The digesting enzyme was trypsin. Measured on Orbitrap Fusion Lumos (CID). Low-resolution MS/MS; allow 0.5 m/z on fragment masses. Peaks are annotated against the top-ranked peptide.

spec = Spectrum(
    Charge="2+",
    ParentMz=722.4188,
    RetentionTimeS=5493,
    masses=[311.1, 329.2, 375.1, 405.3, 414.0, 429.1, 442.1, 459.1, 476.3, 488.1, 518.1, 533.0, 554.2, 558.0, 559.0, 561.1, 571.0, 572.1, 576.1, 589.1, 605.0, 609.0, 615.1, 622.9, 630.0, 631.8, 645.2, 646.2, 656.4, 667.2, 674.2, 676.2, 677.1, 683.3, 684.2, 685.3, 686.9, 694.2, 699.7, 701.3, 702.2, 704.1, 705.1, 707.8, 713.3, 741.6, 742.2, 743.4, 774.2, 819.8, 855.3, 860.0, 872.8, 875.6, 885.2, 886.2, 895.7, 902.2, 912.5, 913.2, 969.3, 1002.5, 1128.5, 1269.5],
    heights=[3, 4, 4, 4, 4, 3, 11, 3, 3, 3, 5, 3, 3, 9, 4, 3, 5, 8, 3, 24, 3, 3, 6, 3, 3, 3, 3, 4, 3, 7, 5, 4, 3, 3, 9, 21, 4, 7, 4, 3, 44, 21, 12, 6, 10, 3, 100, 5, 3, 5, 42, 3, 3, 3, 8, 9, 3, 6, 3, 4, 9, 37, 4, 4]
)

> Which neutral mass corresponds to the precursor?
Using (m/z − 1.00728) × 2, the mass is 1442.823 Da.

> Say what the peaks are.
- y7, 645.2
- y8 +P, 742.2
- y9 +L, 855.3
- y10 +F, 1002.5
- b4, 442.1
- b5 +F, 589.1
- b6 +L, 702.2
- b8 +PS, 886.2
- b13, 1269.5
- b5-H2O, 571.0
- b5-NH3, 572.1
- b6-H2O, 684.2
- b6-NH3, 685.3
- a4, 414.0
- a5, 561.1
- a6, 674.2
- y6 or y11²⁺, 558.0
- parent-H2O²⁺, 713.3

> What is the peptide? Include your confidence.
1. ITNLFLPSGGVGLR: 99%

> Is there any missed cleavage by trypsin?
None were missed.

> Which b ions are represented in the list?
b4, b5, b6, b8 and b13.